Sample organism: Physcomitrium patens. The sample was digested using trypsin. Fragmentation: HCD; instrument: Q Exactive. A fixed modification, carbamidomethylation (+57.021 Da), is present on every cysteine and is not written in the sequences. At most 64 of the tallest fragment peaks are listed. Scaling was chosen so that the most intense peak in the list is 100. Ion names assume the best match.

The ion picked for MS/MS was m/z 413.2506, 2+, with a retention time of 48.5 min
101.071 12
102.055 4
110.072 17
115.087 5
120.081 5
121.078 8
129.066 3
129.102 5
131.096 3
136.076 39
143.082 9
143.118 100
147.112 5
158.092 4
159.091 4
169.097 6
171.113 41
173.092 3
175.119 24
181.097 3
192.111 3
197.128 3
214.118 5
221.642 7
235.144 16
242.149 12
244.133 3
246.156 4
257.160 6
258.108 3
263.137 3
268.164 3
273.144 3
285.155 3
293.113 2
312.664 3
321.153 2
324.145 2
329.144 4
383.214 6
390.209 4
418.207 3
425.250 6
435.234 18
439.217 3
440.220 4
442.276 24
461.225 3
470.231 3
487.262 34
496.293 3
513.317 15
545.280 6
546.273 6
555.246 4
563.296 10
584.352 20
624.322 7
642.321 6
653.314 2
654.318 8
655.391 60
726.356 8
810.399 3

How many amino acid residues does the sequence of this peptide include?
Number of residues: 9.

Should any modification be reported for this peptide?
Negative.

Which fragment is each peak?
{"175.12": "y1", "442.28": "y4", "221.64": "y4++", "513.32": "y5", "257.16": "y5++", "584.35": "y6", "655.39": "y7", "171.11": "b2", "242.15": "b3", "158.09": "y1-NH3", "425.25": "y4-NH3", "496.29": "y5-NH3", "143.12": "a2", "115.09": "internal AA-CO", "143.08": "internal AA", "169.10": "internal AP", "214.12": "internal AAA", "268.16": "internal PAV"}

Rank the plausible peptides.
AVAAAPAVR, probability 0.99

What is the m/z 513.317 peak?
The ion observed at m/z 513.317 is y5. It represents the last 5 residues (APAVR), charge 1+.

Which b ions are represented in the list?
b2 and b3.

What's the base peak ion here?
m/z 143.118 is due to a2, that is, the first 2 residues (AV), charge 1+, minus CO.

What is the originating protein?
60S ribosomal protein L6 (LOC112291690, A0A2K1JH13), residues 50 to 58 (other genes whose proteins hold it: 2).